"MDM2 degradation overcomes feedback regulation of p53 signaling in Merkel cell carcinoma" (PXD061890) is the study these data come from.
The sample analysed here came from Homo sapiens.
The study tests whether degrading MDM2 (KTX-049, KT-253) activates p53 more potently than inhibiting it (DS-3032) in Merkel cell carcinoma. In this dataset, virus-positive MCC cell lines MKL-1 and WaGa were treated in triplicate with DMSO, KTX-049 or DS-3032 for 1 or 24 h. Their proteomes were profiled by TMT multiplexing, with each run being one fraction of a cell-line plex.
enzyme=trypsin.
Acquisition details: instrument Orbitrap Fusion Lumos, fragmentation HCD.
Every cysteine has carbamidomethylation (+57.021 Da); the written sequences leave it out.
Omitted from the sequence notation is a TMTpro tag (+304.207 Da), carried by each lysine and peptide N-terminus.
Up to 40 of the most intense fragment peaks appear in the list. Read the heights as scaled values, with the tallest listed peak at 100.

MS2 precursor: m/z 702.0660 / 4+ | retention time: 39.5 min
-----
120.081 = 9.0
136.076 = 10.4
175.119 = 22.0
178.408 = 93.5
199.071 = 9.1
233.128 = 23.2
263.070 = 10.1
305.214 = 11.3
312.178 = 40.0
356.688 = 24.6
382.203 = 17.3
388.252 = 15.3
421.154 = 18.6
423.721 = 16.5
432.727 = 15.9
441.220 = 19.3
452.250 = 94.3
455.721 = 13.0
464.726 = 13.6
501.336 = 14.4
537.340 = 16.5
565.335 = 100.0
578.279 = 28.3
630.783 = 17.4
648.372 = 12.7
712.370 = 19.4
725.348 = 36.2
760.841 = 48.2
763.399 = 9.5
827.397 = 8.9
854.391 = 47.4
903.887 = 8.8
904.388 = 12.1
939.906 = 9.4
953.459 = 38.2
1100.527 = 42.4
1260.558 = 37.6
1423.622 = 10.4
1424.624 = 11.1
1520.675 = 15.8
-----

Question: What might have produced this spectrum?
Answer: M[Oxidation]IM[Oxidation]DTAGNDPYCFVEFHEHR - 99%

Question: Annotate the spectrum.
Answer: y1 at 175.119, y2 at 312.178, y3 at 441.220, y4 at 578.279, y5 at 725.348, y6 at 854.391, y7 at 953.459, y8 at 1100.527, y9 at 1260.558, y9^2+ at 630.783, y10 at 1423.622, y11 at 1520.675, y11^2+ at 760.841, y14^2+ at 903.887, b1 at 452.250, b2 at 565.335, b3 at 712.370, b4 at 827.397, b2-CH4SO at 501.336, b3-CH4SO at 648.372, b4-CH4SO at 763.399, a2 at 537.340, internal-M[Oxidation]D at 263.070, internal-PYC at 421.154, imm(F) at 120.081, imm(Y) at 136.076, cleaved tag at 305.214, y14^2+ M+1 at 904.388, y10 M+1 at 1424.624

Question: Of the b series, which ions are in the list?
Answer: b1, b2, b3 and b4.

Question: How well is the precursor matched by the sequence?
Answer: By calculation the m/z is 702.0652, which means an error of +1.1 ppm.